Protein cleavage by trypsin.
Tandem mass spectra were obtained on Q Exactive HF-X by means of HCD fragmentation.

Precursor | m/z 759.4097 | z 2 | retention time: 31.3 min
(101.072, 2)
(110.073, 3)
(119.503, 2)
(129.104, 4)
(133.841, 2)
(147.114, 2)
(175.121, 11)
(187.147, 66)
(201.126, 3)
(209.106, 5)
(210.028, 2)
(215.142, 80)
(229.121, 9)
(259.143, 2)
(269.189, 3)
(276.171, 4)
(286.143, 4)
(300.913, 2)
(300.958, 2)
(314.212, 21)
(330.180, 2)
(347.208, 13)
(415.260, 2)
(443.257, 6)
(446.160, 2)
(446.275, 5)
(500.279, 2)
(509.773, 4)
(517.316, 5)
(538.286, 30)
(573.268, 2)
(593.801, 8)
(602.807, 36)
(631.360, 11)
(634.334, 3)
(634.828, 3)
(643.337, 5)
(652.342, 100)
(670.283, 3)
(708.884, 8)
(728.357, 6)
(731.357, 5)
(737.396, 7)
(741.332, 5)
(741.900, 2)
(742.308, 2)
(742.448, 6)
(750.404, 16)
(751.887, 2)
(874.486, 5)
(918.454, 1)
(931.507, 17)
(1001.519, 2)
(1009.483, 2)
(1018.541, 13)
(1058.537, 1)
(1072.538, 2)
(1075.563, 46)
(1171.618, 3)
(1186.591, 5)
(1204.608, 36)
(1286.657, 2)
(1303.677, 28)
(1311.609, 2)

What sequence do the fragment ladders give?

Charge 2+ and m/z 759.4097 put the neutral mass of the precursor at 1516.805 Da.

y series read C-terminus first; origin at water plus a proton (19.018):
y1 175.121: +156.103 = R
y2 276.171: +101.050 = T
y3 347.208: +71.037 = A
y4 446.275: +99.067 = V
y5 517.316: +71.041 = A
y6 631.360: +114.044 = N
y8 874.486: +243.126 = perhaps D + K, or R + S (order unknown)
y9 931.507: +57.021 = G
y10 1018.541: +87.034 = S
y11 1075.563: +57.022 = G
y12 1204.608: +129.045 = E
y13 1303.677: +99.069 = V
From the last y ion to the intact peptide (MH+): 214.14 = perhaps L/I + T (order unknown)

b series (read from the N-terminus; start 1.007, a proton):
b2 215.142: +214.135 = perhaps L/I + T (order unknown)
b3 314.212: +99.070 = V
b4 443.257: +129.045 = E
b5 500.279: +57.022 = G
b? 1072.538: +572.259 = a gap, not read here
b? 1171.618: +99.080 = V
End of the b ladder to MH+ - H2O: 328.18 = a gap, not read here

Partial sequence: [gap 214.135]VEGSG[gap 243.126]NAVATR.

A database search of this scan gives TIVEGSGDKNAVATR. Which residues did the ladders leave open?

214.135 Da is TI, whose residues add up to 214.132.
243.126 Da is DK, whose residues add up to 243.122.
Total: 1516.785 Da calculated, 1516.805 Da from the precursor.

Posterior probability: 99%
Annotation: y1 (175.121), a2 (187.147), int(VE-CO) (201.126), b2 (215.142), int(VE) (229.121), y2-NH3 (259.143), y2 (276.171), int(VEG) (286.143), b3 (314.212), y3-NH3 (330.180), y3 (347.208), a4 (415.260), b4 (443.257), y4 (446.275), b5 (500.279), y10(2+) (509.773), y5 (517.316), y11(2+) (538.286), y12-H2O(2+) (593.801), y12(2+) (602.807), y6 (631.360), y13-H2O(2+) (643.337), y13(2+) (652.342), y14(2+) (708.884), precursor-H2O(2+) (750.404), y8 (874.486), y9 (931.507), y10-NH3 (1001.519), y10 (1018.541), y11-NH3 (1058.537), b11 (1072.538), y11 (1075.563), b12 (1171.618), y12-H2O (1186.591), y12 (1204.608), y13-NH3 (1286.657), y13 (1303.677)